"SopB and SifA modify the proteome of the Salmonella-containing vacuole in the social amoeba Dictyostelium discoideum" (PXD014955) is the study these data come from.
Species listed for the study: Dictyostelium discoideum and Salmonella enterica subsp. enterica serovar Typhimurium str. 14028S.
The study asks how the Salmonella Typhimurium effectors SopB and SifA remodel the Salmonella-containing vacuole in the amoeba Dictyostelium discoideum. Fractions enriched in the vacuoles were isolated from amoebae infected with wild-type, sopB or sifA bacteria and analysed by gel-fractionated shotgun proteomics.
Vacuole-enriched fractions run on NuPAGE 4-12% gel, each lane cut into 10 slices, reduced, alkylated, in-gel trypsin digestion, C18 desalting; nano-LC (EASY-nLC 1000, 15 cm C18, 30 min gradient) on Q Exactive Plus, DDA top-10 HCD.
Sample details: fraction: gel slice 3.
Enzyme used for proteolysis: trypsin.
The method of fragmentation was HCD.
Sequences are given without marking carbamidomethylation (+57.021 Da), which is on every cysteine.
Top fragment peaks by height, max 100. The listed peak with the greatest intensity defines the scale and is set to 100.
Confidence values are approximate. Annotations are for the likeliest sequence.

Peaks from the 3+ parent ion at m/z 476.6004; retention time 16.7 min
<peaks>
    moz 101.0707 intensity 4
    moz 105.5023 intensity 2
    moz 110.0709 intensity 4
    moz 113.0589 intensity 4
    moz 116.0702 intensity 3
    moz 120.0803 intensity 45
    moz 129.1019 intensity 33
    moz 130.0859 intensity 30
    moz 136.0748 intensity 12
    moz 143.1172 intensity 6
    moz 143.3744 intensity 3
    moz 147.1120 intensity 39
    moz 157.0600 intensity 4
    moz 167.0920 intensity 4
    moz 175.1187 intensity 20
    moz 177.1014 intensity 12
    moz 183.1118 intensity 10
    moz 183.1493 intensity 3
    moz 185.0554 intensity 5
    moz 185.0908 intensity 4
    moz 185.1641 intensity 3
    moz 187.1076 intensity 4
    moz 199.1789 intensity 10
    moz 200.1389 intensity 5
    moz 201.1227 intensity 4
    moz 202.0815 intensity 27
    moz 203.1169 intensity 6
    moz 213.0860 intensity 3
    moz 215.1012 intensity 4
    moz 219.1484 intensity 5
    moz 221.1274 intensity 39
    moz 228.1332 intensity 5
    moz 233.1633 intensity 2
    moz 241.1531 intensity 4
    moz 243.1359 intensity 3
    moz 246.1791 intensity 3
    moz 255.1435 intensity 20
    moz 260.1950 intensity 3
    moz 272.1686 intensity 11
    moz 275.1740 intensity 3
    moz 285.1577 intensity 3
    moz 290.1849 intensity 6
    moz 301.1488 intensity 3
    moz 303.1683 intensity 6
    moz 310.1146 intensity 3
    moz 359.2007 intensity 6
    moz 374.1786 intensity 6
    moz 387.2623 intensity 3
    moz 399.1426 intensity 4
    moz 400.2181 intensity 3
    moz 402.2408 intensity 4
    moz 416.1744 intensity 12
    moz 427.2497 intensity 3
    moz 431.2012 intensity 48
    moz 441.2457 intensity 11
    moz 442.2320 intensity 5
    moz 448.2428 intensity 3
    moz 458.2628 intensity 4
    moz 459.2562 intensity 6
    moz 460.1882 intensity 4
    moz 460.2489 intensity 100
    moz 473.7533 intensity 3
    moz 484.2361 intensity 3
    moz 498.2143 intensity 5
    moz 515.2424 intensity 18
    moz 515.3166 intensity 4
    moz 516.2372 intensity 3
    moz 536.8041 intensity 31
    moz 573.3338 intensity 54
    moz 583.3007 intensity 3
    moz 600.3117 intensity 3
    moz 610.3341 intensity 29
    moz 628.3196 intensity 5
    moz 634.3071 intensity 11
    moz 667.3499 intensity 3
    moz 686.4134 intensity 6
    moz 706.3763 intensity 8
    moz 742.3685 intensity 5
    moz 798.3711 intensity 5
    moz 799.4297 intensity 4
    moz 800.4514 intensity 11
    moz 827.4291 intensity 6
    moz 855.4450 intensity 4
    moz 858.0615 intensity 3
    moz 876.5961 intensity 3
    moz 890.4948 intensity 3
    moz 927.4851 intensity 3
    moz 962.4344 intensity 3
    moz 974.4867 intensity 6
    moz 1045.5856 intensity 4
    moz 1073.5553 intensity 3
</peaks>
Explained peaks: 175.1187 y1; 272.1686 y2; 359.2007 y3; 460.2489 y4; 573.3338 y5; 686.4134 y6; 800.4514 y7; 202.0815 b2; 301.1488 b3; 416.1744 b4; 515.2424 b5; 628.3196 b6; 742.3685 b7; 855.4450 b8; 255.1435 y2-NH3; 442.2320 y4-H2O; 185.0554 b2-NH3; 399.1426 b4-NH3; 498.2143 b5-NH3; 427.2497 internal VDVI
Suggested sequence: SNVDVINIITSPR - 0.99
Monoisotopic mass: 1426.7780 Da; Precursor error: +1.0 ppm; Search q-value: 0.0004; Species: Dictyostelium discoideum; Neutral mass: 1426.779 Da; Order not fixed by the main ion series: S1-N2